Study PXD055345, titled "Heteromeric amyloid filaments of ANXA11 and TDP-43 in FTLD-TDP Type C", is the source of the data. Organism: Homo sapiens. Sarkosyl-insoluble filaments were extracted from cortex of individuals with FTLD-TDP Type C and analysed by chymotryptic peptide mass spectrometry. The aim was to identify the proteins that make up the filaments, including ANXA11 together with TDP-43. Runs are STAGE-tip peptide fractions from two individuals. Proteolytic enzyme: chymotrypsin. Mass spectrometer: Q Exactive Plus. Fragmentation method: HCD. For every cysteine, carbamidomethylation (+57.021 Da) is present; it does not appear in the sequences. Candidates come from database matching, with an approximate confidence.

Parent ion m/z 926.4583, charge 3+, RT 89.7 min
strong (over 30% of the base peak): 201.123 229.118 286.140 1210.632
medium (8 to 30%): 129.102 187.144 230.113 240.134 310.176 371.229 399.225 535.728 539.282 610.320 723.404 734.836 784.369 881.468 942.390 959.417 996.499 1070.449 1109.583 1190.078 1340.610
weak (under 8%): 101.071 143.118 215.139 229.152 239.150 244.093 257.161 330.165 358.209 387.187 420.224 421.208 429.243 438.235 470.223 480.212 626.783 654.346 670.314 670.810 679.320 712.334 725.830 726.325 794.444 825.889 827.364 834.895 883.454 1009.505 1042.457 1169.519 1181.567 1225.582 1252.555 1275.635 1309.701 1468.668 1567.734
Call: DLGLPNRDQTDDQVTIDSALATQKY
Probability correct: 0.99
Precursor error: +0.6 ppm; Backbone bonds with an ion: 17 of 24; Protein's organism: Homo sapiens; Observed mass: 2776.353 Da; Order taken from the database: D1-L2, P5-N6, R7-Q9, T10-D11, L20-A21, K24-Y25
Peak identities: Imm-Q 101.071, internal-TI-CO 187.144, a2 201.123, internal-TI 215.139, b2 229.118, internal-QT 230.113, internal-DQ 244.093, internal-QK 257.161, b3 286.140, y2 310.176, internal-TID 330.165, internal-TQK 358.209, a4 371.229, internal-IDSA 387.187, b4 399.225, y3-H2O 420.224, y3-NH3 421.208, internal-ATQK 429.243, y3 438.235, y4 539.282, b6 610.320, b12^2 670.810, internal-PNRDQT 712.334, y6 723.404, b13-H2O^2 725.830, b13-NH3^2 726.325, b13^2 734.836, b14^2 784.369, y7 794.444, b15-H2O^2 825.889, b15^2 834.895, y8 881.468, y9 996.499, b9 1009.505, y10 1109.583, y21-NH3^2 1181.567, y21^2 1190.078, y11 1210.632, b11 1225.582, y12 1309.701, b12 1340.610, b13 1468.668, b14 1567.734